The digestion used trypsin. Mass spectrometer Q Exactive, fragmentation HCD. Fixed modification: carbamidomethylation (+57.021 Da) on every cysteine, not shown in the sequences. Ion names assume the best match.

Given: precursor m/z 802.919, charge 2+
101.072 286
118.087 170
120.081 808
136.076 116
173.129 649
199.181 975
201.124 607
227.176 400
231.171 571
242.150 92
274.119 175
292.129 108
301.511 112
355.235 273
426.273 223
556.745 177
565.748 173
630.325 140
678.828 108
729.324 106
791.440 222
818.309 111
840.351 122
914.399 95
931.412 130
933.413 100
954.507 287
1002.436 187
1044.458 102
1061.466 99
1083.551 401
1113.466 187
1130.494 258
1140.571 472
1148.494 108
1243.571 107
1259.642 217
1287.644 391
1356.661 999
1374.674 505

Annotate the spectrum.
118.087: y1, 231.171: y2, 227.176: b2, 355.235: b3, 426.273: b4, 791.440: b7, 954.507: b8, 1083.551: b9, 1140.571: b10, 1287.644: b11, 1374.674: b12, 1356.661: b12-H2O, 199.181: a2, 1259.642: a11, 173.129: int SL-CO, 201.124: int SL, 242.150: int IQ, 274.119: int GFS-H2O, 292.129: int GFS, 101.072: Imm-Q, 120.081: Imm-F, 136.076: Imm-Y

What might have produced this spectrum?
LIQAIDHYEGFSLV, secure

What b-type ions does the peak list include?
b2, b3, b4, b7, b8, b9, b10, b11 and b12.

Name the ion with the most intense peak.
The peak at m/z 1356.661 belongs to b12-H2O, i.e. the first 12 residues (LIQAIDHYEGFS), charge 1+ after loss of water.

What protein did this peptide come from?
HECT-type E3 ubiquitin transferase (HERC4, A0A8V0ZSA3, Gallus gallus), residues 1043 to 1056; number of other genes with the same peptide: 1.

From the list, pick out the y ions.
y1 and y2.